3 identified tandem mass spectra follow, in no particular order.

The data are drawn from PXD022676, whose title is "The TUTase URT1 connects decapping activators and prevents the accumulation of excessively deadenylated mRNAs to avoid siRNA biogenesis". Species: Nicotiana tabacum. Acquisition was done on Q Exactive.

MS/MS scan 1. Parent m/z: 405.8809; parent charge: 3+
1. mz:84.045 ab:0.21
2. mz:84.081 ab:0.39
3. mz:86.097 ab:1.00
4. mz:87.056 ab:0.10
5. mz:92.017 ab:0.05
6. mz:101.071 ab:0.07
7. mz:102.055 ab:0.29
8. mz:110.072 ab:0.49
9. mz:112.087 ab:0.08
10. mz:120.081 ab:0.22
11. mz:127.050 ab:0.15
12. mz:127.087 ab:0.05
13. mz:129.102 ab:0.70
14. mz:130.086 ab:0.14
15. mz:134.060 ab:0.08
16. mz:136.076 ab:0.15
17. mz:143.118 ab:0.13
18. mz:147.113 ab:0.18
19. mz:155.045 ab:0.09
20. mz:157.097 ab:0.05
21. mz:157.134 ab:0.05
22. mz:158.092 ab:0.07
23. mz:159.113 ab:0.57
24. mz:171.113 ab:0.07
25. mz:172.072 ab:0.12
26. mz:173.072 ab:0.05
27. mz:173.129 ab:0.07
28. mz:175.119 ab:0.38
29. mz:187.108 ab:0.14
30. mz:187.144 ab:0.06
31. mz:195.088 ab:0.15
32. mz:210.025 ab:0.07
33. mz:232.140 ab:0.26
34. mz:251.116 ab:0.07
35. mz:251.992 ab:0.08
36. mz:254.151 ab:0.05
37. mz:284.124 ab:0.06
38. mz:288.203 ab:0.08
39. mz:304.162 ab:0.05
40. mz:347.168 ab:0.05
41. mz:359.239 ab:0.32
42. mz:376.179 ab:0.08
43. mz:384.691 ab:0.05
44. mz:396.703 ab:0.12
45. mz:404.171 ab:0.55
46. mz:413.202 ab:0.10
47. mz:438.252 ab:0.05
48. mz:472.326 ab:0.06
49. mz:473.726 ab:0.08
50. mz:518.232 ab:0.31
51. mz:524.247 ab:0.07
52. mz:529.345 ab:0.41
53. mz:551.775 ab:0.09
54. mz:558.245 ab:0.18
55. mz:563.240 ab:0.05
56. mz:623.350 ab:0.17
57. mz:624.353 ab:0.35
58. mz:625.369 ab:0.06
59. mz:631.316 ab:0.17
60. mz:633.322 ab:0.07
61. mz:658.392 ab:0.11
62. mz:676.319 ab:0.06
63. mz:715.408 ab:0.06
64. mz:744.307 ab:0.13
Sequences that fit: {"RSC(cam)PGEGLAIR": "99%"}
Matched intensity: 38%
Ions assigned:
1. mz:84.045 ab:0.21 assignment:immonium E-H2O
2. mz:84.081 ab:0.39 assignment:unknown
3. mz:86.097 ab:1.00 assignment:immonium L/I
4. mz:87.056 ab:0.10 assignment:unknown
5. mz:92.017 ab:0.05 assignment:unknown
6. mz:101.071 ab:0.07 assignment:unknown
7. mz:102.055 ab:0.29 assignment:immonium E
8. mz:110.072 ab:0.49 assignment:unknown
9. mz:112.087 ab:0.08 assignment:immonium R-NH3
10. mz:120.081 ab:0.22 assignment:unknown
11. mz:127.050 ab:0.15 assignment:unknown
12. mz:127.087 ab:0.05 assignment:unknown
13. mz:129.102 ab:0.70 assignment:unknown
14. mz:130.086 ab:0.14 assignment:unknown
15. mz:134.060 ab:0.08 assignment:unknown
16. mz:136.076 ab:0.15 assignment:unknown
17. mz:143.118 ab:0.13 assignment:unknown
18. mz:147.113 ab:0.18 assignment:unknown
19. mz:155.045 ab:0.09 assignment:unknown
20. mz:157.097 ab:0.05 assignment:unknown
21. mz:157.134 ab:0.05 assignment:unknown
22. mz:158.092 ab:0.07 assignment:y1-NH3
23. mz:159.113 ab:0.57 assignment:unknown
24. mz:171.113 ab:0.07 assignment:unknown
25. mz:172.072 ab:0.12 assignment:unknown
26. mz:173.072 ab:0.05 assignment:unknown
27. mz:173.129 ab:0.07 assignment:unknown
28. mz:175.119 ab:0.38 assignment:y1
29. mz:187.108 ab:0.14 assignment:unknown
30. mz:187.144 ab:0.06 assignment:unknown
31. mz:195.088 ab:0.15 assignment:unknown
32. mz:210.025 ab:0.07 assignment:unknown
33. mz:232.140 ab:0.26 assignment:unknown
34. mz:251.116 ab:0.07 assignment:b4++
35. mz:251.992 ab:0.08 assignment:unknown
36. mz:254.151 ab:0.05 assignment:unknown
37. mz:284.124 ab:0.06 assignment:PGE internal
38. mz:288.203 ab:0.08 assignment:y2
39. mz:304.162 ab:0.05 assignment:unknown
40. mz:347.168 ab:0.05 assignment:unknown
41. mz:359.239 ab:0.32 assignment:y3
42. mz:376.179 ab:0.08 assignment:a3
43. mz:384.691 ab:0.05 assignment:unknown
44. mz:396.703 ab:0.12 assignment:unknown
45. mz:404.171 ab:0.55 assignment:b3
46. mz:413.202 ab:0.10 assignment:unknown
47. mz:438.252 ab:0.05 assignment:unknown
48. mz:472.326 ab:0.06 assignment:y4
49. mz:473.726 ab:0.08 assignment:unknown
50. mz:518.232 ab:0.31 assignment:unknown
51. mz:524.247 ab:0.07 assignment:unknown
52. mz:529.345 ab:0.41 assignment:y5
53. mz:551.775 ab:0.09 assignment:unknown
54. mz:558.245 ab:0.18 assignment:b5
55. mz:563.240 ab:0.05 assignment:unknown
56. mz:623.350 ab:0.17 assignment:unknown
57. mz:624.353 ab:0.35 assignment:unknown
58. mz:625.369 ab:0.06 assignment:unknown
59. mz:631.316 ab:0.17 assignment:unknown
60. mz:633.322 ab:0.07 assignment:unknown
61. mz:658.392 ab:0.11 assignment:y6
62. mz:676.319 ab:0.06 assignment:unknown
63. mz:715.408 ab:0.06 assignment:y7
64. mz:744.307 ab:0.13 assignment:b7

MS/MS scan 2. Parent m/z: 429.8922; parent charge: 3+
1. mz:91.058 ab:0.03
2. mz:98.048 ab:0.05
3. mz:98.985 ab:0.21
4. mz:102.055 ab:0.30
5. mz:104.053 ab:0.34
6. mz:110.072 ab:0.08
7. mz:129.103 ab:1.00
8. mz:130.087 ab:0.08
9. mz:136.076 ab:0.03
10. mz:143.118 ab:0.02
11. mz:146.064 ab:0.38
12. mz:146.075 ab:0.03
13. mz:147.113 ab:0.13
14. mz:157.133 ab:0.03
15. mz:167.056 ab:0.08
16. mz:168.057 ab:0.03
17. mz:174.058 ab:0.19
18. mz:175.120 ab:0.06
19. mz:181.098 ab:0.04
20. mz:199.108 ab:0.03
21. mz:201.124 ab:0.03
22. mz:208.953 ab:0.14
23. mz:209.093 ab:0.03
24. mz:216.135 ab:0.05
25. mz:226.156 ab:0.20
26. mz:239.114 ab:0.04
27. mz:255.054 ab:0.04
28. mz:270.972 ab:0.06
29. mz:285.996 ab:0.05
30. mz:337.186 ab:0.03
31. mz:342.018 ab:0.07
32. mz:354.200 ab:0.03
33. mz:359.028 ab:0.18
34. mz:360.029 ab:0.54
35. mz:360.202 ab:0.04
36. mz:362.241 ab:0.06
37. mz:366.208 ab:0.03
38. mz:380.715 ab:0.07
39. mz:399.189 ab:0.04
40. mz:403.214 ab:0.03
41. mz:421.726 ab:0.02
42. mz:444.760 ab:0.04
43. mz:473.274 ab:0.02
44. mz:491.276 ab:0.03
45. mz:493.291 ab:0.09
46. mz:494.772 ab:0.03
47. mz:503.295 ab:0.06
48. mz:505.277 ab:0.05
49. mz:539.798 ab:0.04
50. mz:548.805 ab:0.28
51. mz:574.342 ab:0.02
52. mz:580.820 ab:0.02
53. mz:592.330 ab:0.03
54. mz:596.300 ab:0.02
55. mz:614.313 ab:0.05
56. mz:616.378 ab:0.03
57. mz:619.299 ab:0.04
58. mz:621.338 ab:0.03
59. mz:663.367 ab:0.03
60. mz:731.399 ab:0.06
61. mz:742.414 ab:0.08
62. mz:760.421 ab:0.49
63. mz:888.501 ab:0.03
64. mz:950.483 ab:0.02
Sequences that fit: {"(ac)-MEPKPATESKK": "99%"}
Matched intensity: 57%
Ions assigned:
1. mz:91.058 ab:0.03 assignment:unknown
2. mz:98.048 ab:0.05 assignment:unknown
3. mz:98.985 ab:0.21 assignment:unknown
4. mz:102.055 ab:0.30 assignment:immonium E
5. mz:104.053 ab:0.34 assignment:immonium M
6. mz:110.072 ab:0.08 assignment:unknown
7. mz:129.103 ab:1.00 assignment:y1-H2O
8. mz:130.087 ab:0.08 assignment:y1-NH3
9. mz:136.076 ab:0.03 assignment:unknown
10. mz:143.118 ab:0.02 assignment:unknown
11. mz:146.064 ab:0.38 assignment:a1
12. mz:146.075 ab:0.03 assignment:unknown
13. mz:147.113 ab:0.13 assignment:y1
14. mz:157.133 ab:0.03 assignment:unknown
15. mz:167.056 ab:0.08 assignment:unknown
16. mz:168.057 ab:0.03 assignment:unknown
17. mz:174.058 ab:0.19 assignment:b1
18. mz:175.120 ab:0.06 assignment:unknown
19. mz:181.098 ab:0.04 assignment:unknown
20. mz:199.108 ab:0.03 assignment:unknown
21. mz:201.124 ab:0.03 assignment:unknown
22. mz:208.953 ab:0.14 assignment:unknown
23. mz:209.093 ab:0.03 assignment:unknown
24. mz:216.135 ab:0.05 assignment:unknown
25. mz:226.156 ab:0.20 assignment:unknown
26. mz:239.114 ab:0.04 assignment:unknown
27. mz:255.054 ab:0.04 assignment:unknown
28. mz:270.972 ab:0.06 assignment:unknown
29. mz:285.996 ab:0.05 assignment:unknown
30. mz:337.186 ab:0.03 assignment:unknown
31. mz:342.018 ab:0.07 assignment:unknown
32. mz:354.200 ab:0.03 assignment:unknown
33. mz:359.028 ab:0.18 assignment:unknown
34. mz:360.029 ab:0.54 assignment:unknown
35. mz:360.202 ab:0.04 assignment:unknown
36. mz:362.241 ab:0.06 assignment:y3
37. mz:366.208 ab:0.03 assignment:unknown
38. mz:380.715 ab:0.07 assignment:y7++
39. mz:399.189 ab:0.04 assignment:PATE internal
40. mz:403.214 ab:0.03 assignment:unknown
41. mz:421.726 ab:0.02 assignment:unknown
42. mz:444.760 ab:0.04 assignment:y8++
43. mz:473.274 ab:0.02 assignment:y4-H2O
44. mz:491.276 ab:0.03 assignment:y4
45. mz:493.291 ab:0.09 assignment:y9++
46. mz:494.772 ab:0.03 assignment:unknown
47. mz:503.295 ab:0.06 assignment:unknown
48. mz:505.277 ab:0.05 assignment:unknown
49. mz:539.798 ab:0.04 assignment:unknown
50. mz:548.805 ab:0.28 assignment:y10-H2O++
51. mz:574.342 ab:0.02 assignment:unknown
52. mz:580.820 ab:0.02 assignment:unknown
53. mz:592.330 ab:0.03 assignment:y5
54. mz:596.300 ab:0.02 assignment:unknown
55. mz:614.313 ab:0.05 assignment:PATESK internal
56. mz:616.378 ab:0.03 assignment:unknown
57. mz:619.299 ab:0.04 assignment:unknown
58. mz:621.338 ab:0.03 assignment:unknown
59. mz:663.367 ab:0.03 assignment:y6
60. mz:731.399 ab:0.06 assignment:unknown
61. mz:742.414 ab:0.08 assignment:y7-H2O
62. mz:760.421 ab:0.49 assignment:y7
63. mz:888.501 ab:0.03 assignment:unknown
64. mz:950.483 ab:0.02 assignment:unknown

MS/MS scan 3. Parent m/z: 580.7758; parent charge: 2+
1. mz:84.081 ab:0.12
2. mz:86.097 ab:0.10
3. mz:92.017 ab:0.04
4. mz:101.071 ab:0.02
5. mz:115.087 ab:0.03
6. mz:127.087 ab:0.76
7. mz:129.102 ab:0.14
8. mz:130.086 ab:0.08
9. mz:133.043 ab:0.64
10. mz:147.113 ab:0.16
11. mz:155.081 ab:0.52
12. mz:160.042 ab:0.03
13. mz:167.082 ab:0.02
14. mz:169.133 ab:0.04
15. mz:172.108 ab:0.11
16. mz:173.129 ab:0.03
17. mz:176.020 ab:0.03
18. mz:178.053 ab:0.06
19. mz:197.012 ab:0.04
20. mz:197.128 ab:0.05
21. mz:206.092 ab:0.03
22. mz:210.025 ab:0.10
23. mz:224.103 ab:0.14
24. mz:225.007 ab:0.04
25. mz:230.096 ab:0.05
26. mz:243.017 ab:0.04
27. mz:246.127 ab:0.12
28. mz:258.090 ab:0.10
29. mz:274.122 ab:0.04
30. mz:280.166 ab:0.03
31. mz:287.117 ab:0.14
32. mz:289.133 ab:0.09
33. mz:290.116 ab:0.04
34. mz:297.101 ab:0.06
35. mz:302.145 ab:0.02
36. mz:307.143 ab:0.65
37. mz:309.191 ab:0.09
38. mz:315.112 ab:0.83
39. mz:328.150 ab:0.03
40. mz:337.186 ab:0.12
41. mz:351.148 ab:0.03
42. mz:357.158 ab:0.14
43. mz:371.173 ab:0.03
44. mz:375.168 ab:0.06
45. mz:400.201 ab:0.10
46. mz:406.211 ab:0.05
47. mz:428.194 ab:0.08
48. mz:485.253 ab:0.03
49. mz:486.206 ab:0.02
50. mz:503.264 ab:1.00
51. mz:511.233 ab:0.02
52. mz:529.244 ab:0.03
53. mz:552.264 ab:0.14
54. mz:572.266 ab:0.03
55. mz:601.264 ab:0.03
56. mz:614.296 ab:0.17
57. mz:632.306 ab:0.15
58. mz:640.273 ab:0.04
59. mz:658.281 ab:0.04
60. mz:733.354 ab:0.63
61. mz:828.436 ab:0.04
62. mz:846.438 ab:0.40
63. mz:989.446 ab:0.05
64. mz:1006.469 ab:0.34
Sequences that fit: {"GPC(cam)LTEPVC(cam)K": "99%"}
Matched intensity: 88%
Ions assigned:
1. mz:84.081 ab:0.12 assignment:immonium K-NH3
2. mz:86.097 ab:0.10 assignment:immonium L/I
3. mz:92.017 ab:0.04 assignment:unknown
4. mz:101.071 ab:0.02 assignment:unknown
5. mz:115.087 ab:0.03 assignment:unknown
6. mz:127.087 ab:0.76 assignment:a2
7. mz:129.102 ab:0.14 assignment:y1-H2O
8. mz:130.086 ab:0.08 assignment:y1-NH3
9. mz:133.043 ab:0.64 assignment:immonium C(cam)
10. mz:147.113 ab:0.16 assignment:y1
11. mz:155.081 ab:0.52 assignment:b2
12. mz:160.042 ab:0.03 assignment:unknown
13. mz:167.082 ab:0.02 assignment:unknown
14. mz:169.133 ab:0.04 assignment:PV-CO internal
15. mz:172.108 ab:0.11 assignment:unknown
16. mz:173.129 ab:0.03 assignment:unknown
17. mz:176.020 ab:0.03 assignment:unknown
18. mz:178.053 ab:0.06 assignment:unknown
19. mz:197.012 ab:0.04 assignment:unknown
20. mz:197.128 ab:0.05 assignment:PV internal
21. mz:206.092 ab:0.03 assignment:unknown
22. mz:210.025 ab:0.10 assignment:unknown
23. mz:224.103 ab:0.14 assignment:unknown
24. mz:225.007 ab:0.04 assignment:unknown
25. mz:230.096 ab:0.05 assignment:PC(cam)-CO internal
26. mz:243.017 ab:0.04 assignment:unknown
27. mz:246.127 ab:0.12 assignment:C(cam)L-CO internal
28. mz:258.090 ab:0.10 assignment:PC(cam) internal
29. mz:274.122 ab:0.04 assignment:C(cam)L internal
30. mz:280.166 ab:0.03 assignment:unknown
31. mz:287.117 ab:0.14 assignment:a3
32. mz:289.133 ab:0.09 assignment:y2-H2O
33. mz:290.116 ab:0.04 assignment:y2-NH3
34. mz:297.101 ab:0.06 assignment:b3-H2O
35. mz:302.145 ab:0.02 assignment:unknown
36. mz:307.143 ab:0.65 assignment:y2
37. mz:309.191 ab:0.09 assignment:unknown
38. mz:315.112 ab:0.83 assignment:b3
39. mz:328.150 ab:0.03 assignment:TEP internal
40. mz:337.186 ab:0.12 assignment:unknown
41. mz:351.148 ab:0.03 assignment:unknown
42. mz:357.158 ab:0.14 assignment:PVC(cam) internal
43. mz:371.173 ab:0.03 assignment:PC(cam)L internal
44. mz:375.168 ab:0.06 assignment:C(cam)LT internal
45. mz:400.201 ab:0.10 assignment:a4
46. mz:406.211 ab:0.05 assignment:y3
47. mz:428.194 ab:0.08 assignment:b4
48. mz:485.253 ab:0.03 assignment:y4-H2O
49. mz:486.206 ab:0.02 assignment:EPVC(cam) internal
50. mz:503.264 ab:1.00 assignment:y4
51. mz:511.233 ab:0.02 assignment:b5-H2O
52. mz:529.244 ab:0.03 assignment:b5
53. mz:552.264 ab:0.14 assignment:y9++
54. mz:572.266 ab:0.03 assignment:p-NH3++
55. mz:601.264 ab:0.03 assignment:PC(cam)LTE internal
56. mz:614.296 ab:0.17 assignment:y5-H2O
57. mz:632.306 ab:0.15 assignment:y5
58. mz:640.273 ab:0.04 assignment:b6-H2O
59. mz:658.281 ab:0.04 assignment:b6
60. mz:733.354 ab:0.63 assignment:y6
61. mz:828.436 ab:0.04 assignment:unknown
62. mz:846.438 ab:0.40 assignment:y7
63. mz:989.446 ab:0.05 assignment:y8-NH3
64. mz:1006.469 ab:0.34 assignment:y8